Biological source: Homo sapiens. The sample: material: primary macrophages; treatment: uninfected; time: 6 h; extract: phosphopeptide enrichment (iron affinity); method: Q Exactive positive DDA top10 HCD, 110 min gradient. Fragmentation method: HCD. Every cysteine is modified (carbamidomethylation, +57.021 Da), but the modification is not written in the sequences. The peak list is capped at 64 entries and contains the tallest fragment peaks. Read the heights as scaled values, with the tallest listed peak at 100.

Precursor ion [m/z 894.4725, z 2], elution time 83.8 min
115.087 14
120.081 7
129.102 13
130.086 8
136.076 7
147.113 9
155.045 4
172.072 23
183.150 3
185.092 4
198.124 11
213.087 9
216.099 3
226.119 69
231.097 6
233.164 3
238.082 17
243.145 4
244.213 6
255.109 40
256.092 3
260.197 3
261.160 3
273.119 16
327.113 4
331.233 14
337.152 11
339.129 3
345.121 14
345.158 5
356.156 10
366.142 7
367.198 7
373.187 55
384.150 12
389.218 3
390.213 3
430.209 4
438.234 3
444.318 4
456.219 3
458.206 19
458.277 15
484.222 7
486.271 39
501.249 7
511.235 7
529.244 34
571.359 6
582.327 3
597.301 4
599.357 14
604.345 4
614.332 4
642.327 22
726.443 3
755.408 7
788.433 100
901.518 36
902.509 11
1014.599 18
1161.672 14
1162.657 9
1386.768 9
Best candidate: GNTEPQFIIPSCIAIK - confident
Modified residues: only the fixed ones | Formula: C80H130N20O24S | Theoretical neutral mass: 1786.9288 Da | Precursor mass error: +0.9 ppm | Share of listed intensity explained: 65% | Backbone bonds with an ion: 12 of 15 | Species: Homo sapiens | Observed mass: 1786.930 Da
Peak assignments: 788.433: y7, 373.187: internal-PQF, 255.109: b3-H2O, 486.271: internal-PQFI, 901.518: y8, 529.244: internal-PSCIA, 172.072: b2, 642.327: internal-PSCIAI, 458.206: internal-IPSC, 1014.599: y9, 273.119: b3, 1161.672: y10, 331.233: y3, 345.121: internal-PSC, 599.357: internal-PQFII, 129.102: y1-H2O, 384.150: b4-H2O, 147.113: y1, 1386.768: y12, 130.086: y1-NH3, 120.081: immonium F, 345.158: internal-CIA, 444.318: y4, 327.113: internal-PSC-H2O, 155.045: b2-NH3, 604.345: y5, 256.092: b3-NH3, 389.218: internal-QFI, 260.197: y2